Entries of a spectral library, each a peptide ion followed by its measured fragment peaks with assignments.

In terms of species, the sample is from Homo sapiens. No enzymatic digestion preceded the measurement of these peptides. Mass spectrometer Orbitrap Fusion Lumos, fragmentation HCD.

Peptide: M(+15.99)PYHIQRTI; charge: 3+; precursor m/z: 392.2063
110.071 (400) [H immonium]
115.086 (63)
120.081 (183)
123.117 (87)
129.102 (241)
132.102 (127) [y1]
136.076 (225) [Y immonium]
143.094 (69)
149.023 (999)
159.076 (108)
167.034 (110)
178.216 (80)
183.149 (62)
202.107 (115)
216.123 (80)
227.116 (423)
229.154 (101)
233.129 (70)
241.113 (120)
245.112 (88)
251.150 (73)
271.108 (155)
284.185 (65)
292.682 (78)
292.698 (93)
299.104 (82)
299.495 (73)
299.831 (89)
300.145 (76)
302.823 (87)
317.844 (70)
327.687 (97)
333.179 (602)
333.852 (177)
336.256 (68)
352.198 (94)
370.873 (439) [p-CH4SO^3+]
371.549 (492)
377.737 (100)
384.229 (257) [y6^2+]
385.258 (63)
389.251 (97) [y3]
404.226 (125)
417.206 (67)
431.723 (67)
433.254 (96)
436.161 (154)
441.766 (183)
447.740 (71)
463.751 (162)
465.763 (89) [y7^2+]
467.729 (84)
470.754 (102)
481.220 (551) [b4-CH4SO]
500.281 (94) [y4-NH3]
509.273 (109)
514.289 (90) [y8^2+]
515.299 (299)
517.310 (716) [y4]
520.293 (611)
527.284 (123)
630.393 (414) [y5]
767.452 (187) [y6]
930.516 (110) [y7]
Chance of being right: 0.99

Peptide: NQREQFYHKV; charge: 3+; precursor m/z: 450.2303
110.071 (637) [H immonium]
120.081 (780) [F immonium]
129.102 (999)
132.077 (168)
136.076 (803) [Y immonium]
147.113 (163)
182.081 (160)
187.144 (146)
229.155 (146) [y2-NH3]
246.181 (580) [y2]
266.161 (475)
287.208 (129)
301.130 (414)
315.203 (275)
329.218 (307)
334.732 (256)
347.190 (131) [y5^2+]
383.240 (685) [y3]
413.525 (199)
415.545 (194)
419.201 (296)
424.876 (341)
429.225 (315) [int(YHK)]
430.551 (423)
432.877 (133)
433.206 (315)
438.551 (121)
438.880 (361)
441.254 (140)
444.556 (199) [p-NH3^3+]
448.197 (174) [int(FYH)]
469.215 (222)
494.198 (127)
495.253 (210)
511.226 (142) [b4-NH3]
528.253 (236) [b4]
546.304 (652) [y4]
550.770 (122)
550.990 (240)
553.791 (386) [y8^2+]
559.281 (264)
562.294 (210)
564.274 (213)
576.295 (158) [int(FYHK)]
578.765 (136)
584.672 (577)
587.277 (152)
589.677 (142)
597.274 (220)
608.285 (147)
608.351 (339)
609.307 (255) [y9-NH3^2+]
613.684 (348)
616.798 (167)
617.822 (265) [y9^2+]
622.813 (345)
625.304 (189)
639.286 (147) [b5-NH3]
656.313 (309) [b5]
693.372 (350) [y5]
724.345 (139)
803.376 (182) [b6]
852.402 (127)
966.443 (175) [b7]
Chance of being right: 0.99

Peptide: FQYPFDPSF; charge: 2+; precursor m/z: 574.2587
120.081 (798) [F immonium]
129.102 (62)
132.102 (92)
136.076 (114) [Y immonium]
157.097 (122) [int(PS-CO)]
165.102 (272)
166.086 (554) [y1]
167.081 (47) [int(PS-H2O)]
175.086 (229)
178.220 (37)
185.092 (301) [int(PS)]
187.144 (278)
202.108 (32)
207.113 (40)
213.087 (50) [int(DP)]
215.139 (165)
216.123 (40)
217.133 (50) [int(PF-CO)]
228.134 (33)
235.108 (76) [y2-H2O]
244.092 (38)
245.129 (47) [int(PF)]
245.186 (72)
248.139 (39) [a2]
253.118 (256) [y2]
259.108 (162) [b2-NH3]
261.123 (70) [int(YP)]
276.117 (33)
276.134 (999) [b2]
292.128 (33) [int(QY)]
300.119 (84) [int(DPS)]
332.161 (104) [y3-H2O]
350.171 (537) [y3]
360.155 (652) [int(PFD)]
372.152 (74)
408.191 (49) [int(YPF)]
430.252 (39)
439.197 (381) [b3]
465.197 (55) [y4]
501.181 (71)
501.681 (86)
507.001 (31)
519.224 (34) [b4-NH3]
523.219 (567) [int(YPFD)]
526.230 (101)
536.251 (44) [b4]
544.241 (92) [int(PFDPS)]
558.730 (48)
683.324 (36) [b5]
688.312 (50)
689.293 (43)
691.307 (55) [y6-H2O]
700.368 (66)
707.302 (64)
709.320 (90) [y6]
710.314 (37)
781.317 (46) [b6-NH3]
798.345 (203) [b6]
854.370 (76) [y7-H2O]
872.384 (93) [y7]
882.554 (33)
884.420 (46)
902.440 (71)
911.554 (36)
Chance of being right: 0.99